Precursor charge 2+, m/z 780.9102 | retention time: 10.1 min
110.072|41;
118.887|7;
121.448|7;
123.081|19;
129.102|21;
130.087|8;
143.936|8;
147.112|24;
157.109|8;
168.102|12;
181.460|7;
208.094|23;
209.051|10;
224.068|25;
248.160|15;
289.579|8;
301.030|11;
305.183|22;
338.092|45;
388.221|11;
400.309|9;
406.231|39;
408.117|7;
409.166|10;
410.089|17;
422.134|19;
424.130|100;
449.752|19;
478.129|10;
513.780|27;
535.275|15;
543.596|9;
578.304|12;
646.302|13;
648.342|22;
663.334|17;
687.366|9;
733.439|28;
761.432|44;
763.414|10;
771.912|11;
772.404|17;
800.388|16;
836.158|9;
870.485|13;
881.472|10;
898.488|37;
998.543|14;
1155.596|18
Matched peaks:
110.072,immonium H
129.102,y1-18
130.087,y1-17
147.112,y1
248.160,y2
305.183,y3
388.221,y4-18
406.231,y4
449.752,b8^2
513.780,b9^2
535.275,y5
578.304,b10^2
646.302,y6-17
648.342,b6
663.334,y6
733.439,a7
761.432,b7
771.912,p-18^2
772.404,p-17^2
800.388,y7
881.472,b8-17
898.488,b8
1155.596,b10
Interpretation: RVTAGYLHQETGTK
Probability correct: 99%
Close rivals: none in contention
Mods: none
Calculated monoisotopic mass: 1559.8056 Da
Precursor error: +0.2 ppm
Matched intensity: 54%
Taxon: Nitrospira moscoviensis
Measured neutral mass: 1559.806 Da
Stretches of unproven order: R1-Y6

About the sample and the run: Organism of origin: Nitrospira moscoviensis. The sample: strain: M-1; genome: NZ_CP011801.1; material: cells; medium: NOB mineral salts medium with nitrite; setting: membrane bioreactor, steady state; extract: membrane protein fraction (DDM solubilised). The enzyme used for digestion was trypsin. The instrument was Q Exactive.